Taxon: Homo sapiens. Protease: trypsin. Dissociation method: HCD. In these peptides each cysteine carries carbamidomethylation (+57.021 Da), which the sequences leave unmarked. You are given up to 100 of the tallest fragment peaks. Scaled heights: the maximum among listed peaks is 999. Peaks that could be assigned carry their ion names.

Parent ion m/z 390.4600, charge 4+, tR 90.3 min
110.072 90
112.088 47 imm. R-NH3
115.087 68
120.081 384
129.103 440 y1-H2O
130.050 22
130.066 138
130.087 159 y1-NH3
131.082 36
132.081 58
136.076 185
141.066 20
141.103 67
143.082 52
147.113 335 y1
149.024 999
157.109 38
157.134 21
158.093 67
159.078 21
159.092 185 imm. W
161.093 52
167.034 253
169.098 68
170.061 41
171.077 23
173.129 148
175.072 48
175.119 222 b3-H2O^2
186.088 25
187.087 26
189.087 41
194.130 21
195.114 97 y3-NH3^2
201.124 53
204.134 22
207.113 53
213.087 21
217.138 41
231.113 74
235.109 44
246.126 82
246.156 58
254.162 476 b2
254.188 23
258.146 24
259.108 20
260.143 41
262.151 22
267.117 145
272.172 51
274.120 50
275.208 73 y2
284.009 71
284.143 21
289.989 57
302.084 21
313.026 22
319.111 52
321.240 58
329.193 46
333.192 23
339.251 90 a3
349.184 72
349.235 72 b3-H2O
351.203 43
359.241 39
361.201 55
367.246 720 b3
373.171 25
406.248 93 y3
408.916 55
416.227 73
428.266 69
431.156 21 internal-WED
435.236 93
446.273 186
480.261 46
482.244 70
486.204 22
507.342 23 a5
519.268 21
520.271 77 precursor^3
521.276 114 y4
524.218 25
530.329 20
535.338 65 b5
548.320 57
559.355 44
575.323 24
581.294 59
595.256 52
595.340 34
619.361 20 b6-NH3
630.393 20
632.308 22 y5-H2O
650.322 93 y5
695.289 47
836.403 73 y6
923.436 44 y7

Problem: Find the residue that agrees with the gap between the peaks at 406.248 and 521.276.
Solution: The gap equals 115.028 and corresponds to aspartate (D), which has a residue mass of 115.027.

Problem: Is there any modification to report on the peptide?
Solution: No modifications to list.

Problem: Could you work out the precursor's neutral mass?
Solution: It comes to 1557.811 Da, via (m/z − 1.00728) × 4.

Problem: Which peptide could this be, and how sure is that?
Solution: RPLPATSWEDMKK
How sure: 0.90

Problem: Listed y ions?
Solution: y1, y2, y3, y4, y5, y6 and y7.